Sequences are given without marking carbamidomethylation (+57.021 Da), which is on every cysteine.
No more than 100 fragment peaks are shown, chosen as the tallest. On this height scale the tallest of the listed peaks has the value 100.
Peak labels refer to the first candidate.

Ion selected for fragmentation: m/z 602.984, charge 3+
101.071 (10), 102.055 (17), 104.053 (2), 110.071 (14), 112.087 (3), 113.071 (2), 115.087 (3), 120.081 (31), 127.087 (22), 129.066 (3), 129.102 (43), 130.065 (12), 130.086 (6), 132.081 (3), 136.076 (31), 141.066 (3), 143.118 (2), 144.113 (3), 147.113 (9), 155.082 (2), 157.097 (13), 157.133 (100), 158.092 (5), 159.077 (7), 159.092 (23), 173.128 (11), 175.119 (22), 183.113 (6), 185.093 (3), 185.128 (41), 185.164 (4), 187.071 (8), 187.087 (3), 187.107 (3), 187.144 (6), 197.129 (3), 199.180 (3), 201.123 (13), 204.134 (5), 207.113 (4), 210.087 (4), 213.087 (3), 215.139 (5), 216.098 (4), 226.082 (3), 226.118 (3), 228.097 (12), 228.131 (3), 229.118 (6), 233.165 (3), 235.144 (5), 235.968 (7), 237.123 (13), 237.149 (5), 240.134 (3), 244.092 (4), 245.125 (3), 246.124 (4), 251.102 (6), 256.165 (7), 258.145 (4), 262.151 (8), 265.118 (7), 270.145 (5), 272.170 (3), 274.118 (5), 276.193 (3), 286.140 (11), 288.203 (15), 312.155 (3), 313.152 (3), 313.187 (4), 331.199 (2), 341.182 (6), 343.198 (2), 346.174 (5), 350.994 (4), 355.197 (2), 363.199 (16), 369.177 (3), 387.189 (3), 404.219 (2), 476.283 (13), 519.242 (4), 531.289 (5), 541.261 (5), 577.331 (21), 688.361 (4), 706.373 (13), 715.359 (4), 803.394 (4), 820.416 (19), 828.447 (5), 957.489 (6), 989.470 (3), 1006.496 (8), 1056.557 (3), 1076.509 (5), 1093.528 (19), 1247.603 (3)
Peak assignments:
mz,ion
175.119,y1+ +R
262.151,y2+ +S
363.199,y3+ +T
476.283,y4+ +L
577.331,y5+ +T
706.373,y6+ +E
820.416,y7+ +N
1006.496,y8+ +W
1093.528,y9+ +S
185.128,b2+ +AI
256.165,b3+ +A
343.198,b4+ +S
158.092,y1-NH3+
245.125,y2-NH3+
346.174,y3-NH3+
688.361,y6-H2O+
803.394,y7-NH3+
989.470,y8-NH3+
1076.509,y9-NH3+
1247.603,y10-NH3+
157.133,a2+
102.055,imm(E)
112.087,imm(R-NH3)
159.092,imm(W)
Interpretation: AIASSLK(+43.01)SWNETLTSR
Match confidence: highly likely, 90%
Could also be: (+43.01)-AIASSLKSWNETLTSR (less likely, 10%)
The site of the modification is ambiguous.
Modifications: carbamylation on K7 | Formula: C77H127N23O27 | Calculated monoisotopic mass: 1805.9272 Da | Intensity explained: 42% | Bond coverage: 12 of 15 | Source protein: ATP synthase peripheral stalk subunit d, mitochondrial (ATP5PD, O75947) | Organism: Homo sapiens | Precursor neutral mass: 1805.930 Da

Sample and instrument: The sample derives from Homo sapiens. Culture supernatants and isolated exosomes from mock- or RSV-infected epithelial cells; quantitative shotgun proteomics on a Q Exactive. The digesting enzyme was trypsin. The fragmentation method was HCD.